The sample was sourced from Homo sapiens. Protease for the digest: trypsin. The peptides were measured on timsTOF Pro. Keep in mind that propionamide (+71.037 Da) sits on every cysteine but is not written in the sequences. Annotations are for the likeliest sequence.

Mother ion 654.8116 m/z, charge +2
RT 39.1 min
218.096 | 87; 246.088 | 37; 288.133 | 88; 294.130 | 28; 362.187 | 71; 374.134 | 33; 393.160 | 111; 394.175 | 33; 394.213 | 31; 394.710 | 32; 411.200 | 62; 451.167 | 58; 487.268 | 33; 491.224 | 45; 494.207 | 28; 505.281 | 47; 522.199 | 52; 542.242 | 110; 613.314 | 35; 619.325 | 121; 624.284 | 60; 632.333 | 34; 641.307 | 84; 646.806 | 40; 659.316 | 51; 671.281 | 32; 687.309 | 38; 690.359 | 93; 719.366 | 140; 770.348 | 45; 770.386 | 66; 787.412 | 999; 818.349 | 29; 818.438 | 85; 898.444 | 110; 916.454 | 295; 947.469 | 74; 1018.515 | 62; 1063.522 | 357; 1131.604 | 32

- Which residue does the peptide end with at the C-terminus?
  Lysine [K].

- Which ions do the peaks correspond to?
    505.281 y4+
  619.325 y5+
  690.359 y6+
  787.412 y7+
  394.213 y7++
  916.454 y8+
  1063.522 y9+
  246.088 b2+
  393.160 b3+
  522.199 b4+
  487.268 y4-H2O+
  770.386 y7-NH3+
  898.444 y8-H2O+
  218.096 a2+
  494.207 a4+
  411.200 internal PANQ
  451.167 internal CFE
  542.242 internal PANQM
  641.307 internal PANQMV

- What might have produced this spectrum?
  1) ACFEPANQMVK (99%)

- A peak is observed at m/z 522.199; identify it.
  What appears at m/z 522.199 is b4+, namely the first 4 residues (ACFE), charge 1+.

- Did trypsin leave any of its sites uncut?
  None were missed.